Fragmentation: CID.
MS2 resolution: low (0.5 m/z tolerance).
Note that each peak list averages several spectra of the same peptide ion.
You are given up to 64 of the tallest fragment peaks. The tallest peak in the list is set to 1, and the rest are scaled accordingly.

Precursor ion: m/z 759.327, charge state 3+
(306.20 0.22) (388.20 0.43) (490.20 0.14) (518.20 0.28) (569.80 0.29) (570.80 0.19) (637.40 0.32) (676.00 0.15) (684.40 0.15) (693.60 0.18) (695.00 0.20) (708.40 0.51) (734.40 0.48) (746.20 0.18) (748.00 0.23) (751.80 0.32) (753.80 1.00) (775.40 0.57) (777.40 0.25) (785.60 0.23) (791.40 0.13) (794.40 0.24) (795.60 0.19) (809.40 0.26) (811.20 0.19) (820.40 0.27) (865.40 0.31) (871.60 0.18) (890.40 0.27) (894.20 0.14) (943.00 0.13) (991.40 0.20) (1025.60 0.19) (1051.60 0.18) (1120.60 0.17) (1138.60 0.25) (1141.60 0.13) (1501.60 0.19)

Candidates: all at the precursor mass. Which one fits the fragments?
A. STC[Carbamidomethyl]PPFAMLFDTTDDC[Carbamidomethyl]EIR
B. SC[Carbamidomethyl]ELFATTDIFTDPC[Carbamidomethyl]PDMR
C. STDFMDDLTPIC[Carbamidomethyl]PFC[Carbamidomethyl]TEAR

The answer is B, SC[Carbamidomethyl]ELFATTDIFTDPC[Carbamidomethyl]PDMR. How many b and y ions match? 0 for A, 17 for B and 1 for C.

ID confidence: firm
What each peak is: 306.20 -> y2; 388.20 -> y6++; 490.20 -> b4; 518.20 -> y4; 569.80 -> y9++ or b10++; 637.40 -> b5; 708.40 -> b6; 734.40 -> y12++; 751.80 -> b13++; 775.40 -> y6; 791.40 -> b7-H2O; 809.40 -> b7; 820.40 -> y14++; 890.40 -> y7; 894.20 -> y15++; 991.40 -> y8; 1025.60 -> b9; 1051.60 -> b18++; 1120.60 -> b10-H2O; 1138.60 -> b10 or y9; 1501.60 -> b13